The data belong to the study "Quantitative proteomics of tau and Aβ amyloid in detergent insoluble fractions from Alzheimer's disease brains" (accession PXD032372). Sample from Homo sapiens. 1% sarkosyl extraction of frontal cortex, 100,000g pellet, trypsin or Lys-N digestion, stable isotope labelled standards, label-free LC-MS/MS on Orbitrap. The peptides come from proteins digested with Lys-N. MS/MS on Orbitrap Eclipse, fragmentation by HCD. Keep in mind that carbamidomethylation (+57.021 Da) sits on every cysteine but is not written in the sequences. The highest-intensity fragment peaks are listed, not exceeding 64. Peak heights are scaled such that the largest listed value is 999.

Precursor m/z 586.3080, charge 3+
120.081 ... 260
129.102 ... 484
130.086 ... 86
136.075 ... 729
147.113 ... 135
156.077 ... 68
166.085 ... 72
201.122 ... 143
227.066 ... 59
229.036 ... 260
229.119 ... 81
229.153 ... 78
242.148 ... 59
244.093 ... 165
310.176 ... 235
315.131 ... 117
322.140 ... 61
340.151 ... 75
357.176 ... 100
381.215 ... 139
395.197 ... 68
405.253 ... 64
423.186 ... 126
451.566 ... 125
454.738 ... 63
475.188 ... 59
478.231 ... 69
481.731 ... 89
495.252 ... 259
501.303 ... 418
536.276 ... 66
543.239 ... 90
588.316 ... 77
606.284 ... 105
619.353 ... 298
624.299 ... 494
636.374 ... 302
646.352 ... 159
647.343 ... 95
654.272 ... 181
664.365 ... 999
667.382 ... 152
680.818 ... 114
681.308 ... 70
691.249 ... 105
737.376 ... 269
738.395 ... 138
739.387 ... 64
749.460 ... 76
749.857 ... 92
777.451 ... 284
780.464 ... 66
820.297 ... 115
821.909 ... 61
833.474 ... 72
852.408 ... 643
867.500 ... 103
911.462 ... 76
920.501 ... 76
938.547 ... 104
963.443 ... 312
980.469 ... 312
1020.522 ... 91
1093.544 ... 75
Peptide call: KITSAYLQDIENAYK (near certain, 99%)
Chemical formula: C79H125N19O26
Measured neutral mass: 1755.902 Da
Order taken from the database: K1-A5
Fragment matches: 147.113 y1 +K; 310.176 y2 +Y; 381.215 y3 +A; 495.252 y4 +N; 624.299 y5 +E; 737.376 y6 +I; 852.408 y7 +D; 980.469 y8 +Q; 1093.544 y9 +L; 501.303 b5; 664.365 b6 +Y; 777.451 b7 +L; 1020.522 b9 +QD; 129.102 y1-H2O; 130.086 y1-NH3; 478.231 y4-NH3; 606.284 y5-H2O; 963.443 y8-NH3; 481.731 y8-H2O^2; 749.857 y13-NH3^2; 242.148 b5-H2O^2; 646.352 b6-H2O; 647.343 b6-NH3; 636.374 a6; 201.122 internal-DI-CO; 229.119 internal-DI; 244.093 internal-QD; 315.131 internal-ENA; 322.140 internal-SAY; 357.176 internal-LQD; 423.186 internal-TSAY; 136.075 immonium Y